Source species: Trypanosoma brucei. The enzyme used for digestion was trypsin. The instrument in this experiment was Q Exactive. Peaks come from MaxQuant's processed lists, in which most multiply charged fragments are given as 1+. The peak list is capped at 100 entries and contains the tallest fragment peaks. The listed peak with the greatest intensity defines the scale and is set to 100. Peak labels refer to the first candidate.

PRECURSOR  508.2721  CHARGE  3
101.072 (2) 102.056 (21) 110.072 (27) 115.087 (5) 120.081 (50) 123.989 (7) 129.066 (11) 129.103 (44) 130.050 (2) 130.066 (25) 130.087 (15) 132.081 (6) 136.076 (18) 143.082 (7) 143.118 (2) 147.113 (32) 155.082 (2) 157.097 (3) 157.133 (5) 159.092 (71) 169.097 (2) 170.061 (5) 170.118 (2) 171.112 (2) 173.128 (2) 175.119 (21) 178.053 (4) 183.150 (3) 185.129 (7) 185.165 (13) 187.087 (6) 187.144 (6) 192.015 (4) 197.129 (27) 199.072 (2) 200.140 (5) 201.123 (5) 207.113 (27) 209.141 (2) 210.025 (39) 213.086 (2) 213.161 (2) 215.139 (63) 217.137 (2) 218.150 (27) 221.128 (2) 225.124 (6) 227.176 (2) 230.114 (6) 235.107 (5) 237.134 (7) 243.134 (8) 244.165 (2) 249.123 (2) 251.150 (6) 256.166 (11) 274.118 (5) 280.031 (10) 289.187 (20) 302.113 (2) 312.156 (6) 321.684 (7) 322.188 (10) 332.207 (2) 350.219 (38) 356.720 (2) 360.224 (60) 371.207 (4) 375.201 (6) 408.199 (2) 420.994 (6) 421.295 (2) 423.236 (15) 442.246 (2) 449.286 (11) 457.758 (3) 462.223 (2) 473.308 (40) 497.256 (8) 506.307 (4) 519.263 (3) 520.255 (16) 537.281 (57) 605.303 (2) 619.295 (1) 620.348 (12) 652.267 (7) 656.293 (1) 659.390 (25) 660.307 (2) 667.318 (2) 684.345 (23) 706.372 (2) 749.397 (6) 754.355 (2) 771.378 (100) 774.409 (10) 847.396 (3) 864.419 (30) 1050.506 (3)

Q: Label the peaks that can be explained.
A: 159.09 [immonium W], 360.22 [y4], 129.10 [y1-H2O], 473.31 [y5], 350.22 [b3], 147.11 [y1], 864.42 [b8], 218.15 [y2], 110.07 [immonium H], 659.39 [y6], 102.06 [immonium E], 289.19 [y3], 130.09 [y1-NH3], 185.17 [a2], 620.35 [b6], 449.29 [b4], 256.17 [internal-LAA], 774.41 [y7], 321.68 [y6-NH3²⁺], 749.40 [b7], 375.20 [b7²⁺], 200.14 [y2-H2O], 201.12 [y2-NH3], 506.31 [b5], 371.21 [internal-WLA], 847.40 [b8-NH3], 1050.51 [b9], 213.16 [b2], 421.30 [a4], 332.21 [b3-H2O], 442.25 [internal-WLAA], 408.20 [internal-HVGN]

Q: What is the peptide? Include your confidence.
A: VLHVGNEDWLAAAK - 0.99

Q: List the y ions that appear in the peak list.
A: y1, y2, y3, y4, y5, y6 and y7.